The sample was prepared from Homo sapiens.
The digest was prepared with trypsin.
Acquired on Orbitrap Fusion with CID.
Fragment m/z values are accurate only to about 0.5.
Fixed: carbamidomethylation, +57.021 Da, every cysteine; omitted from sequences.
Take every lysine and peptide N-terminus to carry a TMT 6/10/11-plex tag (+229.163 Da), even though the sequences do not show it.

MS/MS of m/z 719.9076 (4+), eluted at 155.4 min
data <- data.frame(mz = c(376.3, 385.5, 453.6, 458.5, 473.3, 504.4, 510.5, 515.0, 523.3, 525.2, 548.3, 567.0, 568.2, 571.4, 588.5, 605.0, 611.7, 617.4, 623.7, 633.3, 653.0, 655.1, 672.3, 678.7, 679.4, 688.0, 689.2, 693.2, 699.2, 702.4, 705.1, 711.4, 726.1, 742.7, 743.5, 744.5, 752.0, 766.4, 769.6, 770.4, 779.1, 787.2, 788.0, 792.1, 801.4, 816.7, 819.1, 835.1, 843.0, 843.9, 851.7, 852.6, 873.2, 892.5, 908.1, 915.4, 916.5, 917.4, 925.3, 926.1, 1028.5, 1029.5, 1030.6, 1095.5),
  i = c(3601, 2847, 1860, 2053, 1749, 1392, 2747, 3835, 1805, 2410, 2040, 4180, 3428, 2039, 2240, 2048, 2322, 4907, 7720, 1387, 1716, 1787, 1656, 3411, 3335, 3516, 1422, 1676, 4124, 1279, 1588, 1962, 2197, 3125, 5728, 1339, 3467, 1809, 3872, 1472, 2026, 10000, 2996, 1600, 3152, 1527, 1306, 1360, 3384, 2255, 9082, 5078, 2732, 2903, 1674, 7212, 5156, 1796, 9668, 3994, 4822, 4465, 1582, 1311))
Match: ILDTENLFEAQQLLLHHQQK [very high, 99%]
Formula: C124[13C]8H212N32[15N]2O37 | Error: +1.8 ppm | Share of listed intensity explained: 42% | Bond coverage: 12 of 19
Labelled peaks:
787.2 y11^2
925.3 y13^2
851.7 y12^2
915.4 b6
916.5 b6+i
617.4 y13^3
1028.5 b7
567.0 y7^2
769.6 y17^3 or y4
376.3 y1
679.4 b10-H2O^2
801.4 b5
510.5 y6^2
873.2 b13^2
525.2 y11^3
571.4 b3
672.3 b4
816.7 b12^2
504.4 y2